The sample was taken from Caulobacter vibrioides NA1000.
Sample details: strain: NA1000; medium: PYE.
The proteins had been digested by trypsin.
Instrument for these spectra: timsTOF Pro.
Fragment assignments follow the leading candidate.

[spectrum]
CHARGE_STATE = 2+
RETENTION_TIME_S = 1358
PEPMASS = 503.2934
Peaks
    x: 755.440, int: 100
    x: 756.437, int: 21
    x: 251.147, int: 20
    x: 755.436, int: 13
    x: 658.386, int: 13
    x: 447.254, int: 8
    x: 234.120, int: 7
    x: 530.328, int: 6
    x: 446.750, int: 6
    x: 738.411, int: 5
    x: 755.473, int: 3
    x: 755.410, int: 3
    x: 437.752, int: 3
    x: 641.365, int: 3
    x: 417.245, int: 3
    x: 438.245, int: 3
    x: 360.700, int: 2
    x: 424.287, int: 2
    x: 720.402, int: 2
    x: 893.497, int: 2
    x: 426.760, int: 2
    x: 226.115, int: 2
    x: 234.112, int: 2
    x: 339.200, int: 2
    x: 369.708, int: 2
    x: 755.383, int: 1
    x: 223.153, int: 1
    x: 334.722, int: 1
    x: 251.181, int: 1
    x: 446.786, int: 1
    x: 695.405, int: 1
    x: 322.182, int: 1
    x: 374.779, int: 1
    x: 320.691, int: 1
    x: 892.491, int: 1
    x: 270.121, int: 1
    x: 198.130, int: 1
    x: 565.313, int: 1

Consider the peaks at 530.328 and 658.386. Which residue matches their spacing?
The step is 128.058; glutamine (Q) has residue mass 128.059 and matches it.

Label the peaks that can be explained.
{"a2": 223.153, "PQ internal": 226.115, "b2": 251.147, "y5-H2O++": 320.691, "PQI internal": 339.200, "y6-NH3++": 369.708, "y3": 417.245, "y7-H2O++": 437.752, "y7-NH3++": 438.245, "y7++": 446.750, "y4": 530.328, "y5-NH3": 641.365, "y5": 658.386, "y6-NH3": 738.411, "y6": 755.440, "y6 isotope": 756.437, "y7": 892.491}

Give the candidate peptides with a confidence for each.
#1 LHPQILER [near certain]

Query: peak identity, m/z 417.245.
Assignment for m/z 417.245: y3, i.e. the last 3 residues (LER), charge 1+.